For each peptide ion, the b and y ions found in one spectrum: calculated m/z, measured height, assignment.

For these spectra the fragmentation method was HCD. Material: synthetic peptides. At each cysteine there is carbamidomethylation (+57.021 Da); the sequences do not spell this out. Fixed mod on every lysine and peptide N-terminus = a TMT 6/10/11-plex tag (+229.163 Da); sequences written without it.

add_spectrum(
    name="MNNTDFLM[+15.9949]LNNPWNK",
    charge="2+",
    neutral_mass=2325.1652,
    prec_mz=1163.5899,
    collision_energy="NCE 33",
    data={361.21: (182, "b1"), 376.28: (455, "y1"), 475.25: (91, "b2"), 490.32: (455, "y2"), 589.30: (121, "b3"), 676.40: (61, "y3"), 690.34: (91, "b4"), 773.45: (1000, "y4"), 805.37: (636, "b5"), 887.49: (273, "y5"), 952.44: (212, "b6"), 1001.54: (212, "y6"), 1065.52: (242, "b7"), 1114.62: (212, "y7"), 1212.56: (91, "b8"), 1261.66: (91, "y8"), 1439.69: (30, "b10"), 1553.73: (61, "b11")}
)

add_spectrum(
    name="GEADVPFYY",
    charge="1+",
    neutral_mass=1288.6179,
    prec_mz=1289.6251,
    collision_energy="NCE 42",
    data={287.19: (60, "b1"), 345.14: (10, "y2"), 416.23: (220, "b2"), 487.27: (130, "b3"), 602.30: (1000, "b4"), 701.37: (30, "b5")}
)

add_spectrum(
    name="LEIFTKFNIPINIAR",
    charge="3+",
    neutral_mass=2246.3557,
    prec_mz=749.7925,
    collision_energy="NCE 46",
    data={175.12: (730, "y1"), 246.16: (130, "y2"), 342.21: (40, "y6²⁺"), 343.25: (460, "b1"), 359.24: (80, "y3"), 472.30: (1000, "b2"), 585.38: (400, "b3"), 595.88: (250, "b6²⁺"), 669.42: (140, "b7²⁺"), 683.42: (480, "y6"), 707.94: (10, "y10²⁺"), 726.44: (530, "b8²⁺"), 732.45: (230, "b4"), 758.46: (20, "y11²⁺"), 782.98: (100, "b9²⁺"), 796.50: (90, "y7"), 831.51: (20, "b10²⁺"), 832.00: (20, "y12²⁺"), 833.50: (100, "b5"), 888.54: (10, "y13²⁺"), 910.55: (90, "y8"), 1057.62: (90, "y9")}
)

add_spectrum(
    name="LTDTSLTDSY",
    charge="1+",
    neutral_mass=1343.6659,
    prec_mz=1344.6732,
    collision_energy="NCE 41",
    data={182.08: (20, "y1"), 269.11: (20, "y2"), 343.25: (400, "b1"), 444.30: (160, "b2"), 559.33: (1000, "b3"), 660.38: (230, "b4"), 747.41: (160, "b5"), 860.49: (10, "b6"), 1076.57: (20, "b8")}
)

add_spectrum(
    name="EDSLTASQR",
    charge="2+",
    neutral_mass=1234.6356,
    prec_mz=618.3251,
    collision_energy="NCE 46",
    data={175.12: (1000, "y1"), 303.18: (100, "y2"), 359.21: (130, "b1"), 390.21: (80, "y3"), 461.25: (90, "y4"), 474.24: (570, "b2"), 561.27: (680, "b3"), 674.36: (450, "b4"), 675.38: (170, "y6"), 762.41: (360, "y7"), 775.40: (210, "b5"), 846.44: (80, "b6"), 877.44: (70, "y8")}
)

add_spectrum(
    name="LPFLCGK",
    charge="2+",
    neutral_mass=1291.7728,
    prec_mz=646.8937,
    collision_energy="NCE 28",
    data={343.25: (1000, "b1"), 376.28: (20, "y1"), 433.30: (70, "y2"), 440.31: (10, "b2"), 475.77: (190, "y6²⁺"), 587.38: (30, "b3"), 593.33: (110, "y3"), 700.46: (40, "b4"), 706.41: (50, "y4"), 853.48: (10, "y5"), 950.53: (410, "y6")}
)

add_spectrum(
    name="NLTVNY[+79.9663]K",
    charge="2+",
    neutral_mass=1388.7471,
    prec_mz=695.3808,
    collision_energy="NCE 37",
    data={344.21: (1000, "b1"), 376.28: (430, "y1"), 457.30: (690, "b2"), 558.34: (680, "b3"), 619.31: (170, "y2"), 657.41: (340, "b4"), 733.35: (520, "y3"), 771.46: (210, "b5"), 832.42: (380, "y4"), 933.46: (340, "y5"), 1014.49: (70, "b6"), 1046.55: (120, "y6")}
)